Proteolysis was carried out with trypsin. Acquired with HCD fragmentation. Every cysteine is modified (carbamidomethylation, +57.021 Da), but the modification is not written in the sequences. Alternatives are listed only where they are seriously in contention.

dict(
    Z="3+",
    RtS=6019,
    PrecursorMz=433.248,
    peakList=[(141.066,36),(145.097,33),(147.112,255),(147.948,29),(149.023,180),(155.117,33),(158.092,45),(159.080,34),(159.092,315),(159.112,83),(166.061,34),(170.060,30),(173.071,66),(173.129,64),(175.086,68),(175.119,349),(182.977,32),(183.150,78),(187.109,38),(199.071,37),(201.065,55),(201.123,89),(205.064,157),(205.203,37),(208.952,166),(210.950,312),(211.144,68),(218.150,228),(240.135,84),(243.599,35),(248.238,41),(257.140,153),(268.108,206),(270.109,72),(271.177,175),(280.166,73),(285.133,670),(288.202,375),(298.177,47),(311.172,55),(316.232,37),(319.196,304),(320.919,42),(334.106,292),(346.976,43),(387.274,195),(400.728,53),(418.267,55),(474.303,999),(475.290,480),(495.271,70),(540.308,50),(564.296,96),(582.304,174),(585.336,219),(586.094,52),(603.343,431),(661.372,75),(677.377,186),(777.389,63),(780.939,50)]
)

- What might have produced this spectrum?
  FHPLSLESVIR
Confidence: secure, 99%

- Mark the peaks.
  * 158.092 = y1-NH3
* 159.112 = internal SV-CO
* 173.129 = internal LS-CO
* 175.119 = y1
* 183.150 = internal PL-CO
* 187.109 = internal SV
* 201.123 = internal LS
* 211.144 = internal PL
* 257.140 = a2
* 271.177 = y2-NH3
* 280.166 = internal PLS-H2O
* 285.133 = b2
* 288.202 = y2
* 298.177 = internal PLS
* 387.274 = y3
* 474.303 = y4
* 495.271 = b4
* 564.296 = b5-H2O
* 582.304 = b5
* 585.336 = y5-H2O
* 603.343 = y5
* 677.377 = b6-H2O

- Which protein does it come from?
  Uncharacterized protein (B9G79_01245, A0A1Z3N484, Bdellovibrio bacteriovorus), residues 152 to 162.

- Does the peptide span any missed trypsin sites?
  No site was missed.

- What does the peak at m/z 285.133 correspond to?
  m/z 285.133, ion b2, the first 2 residues (FH), charge 1+.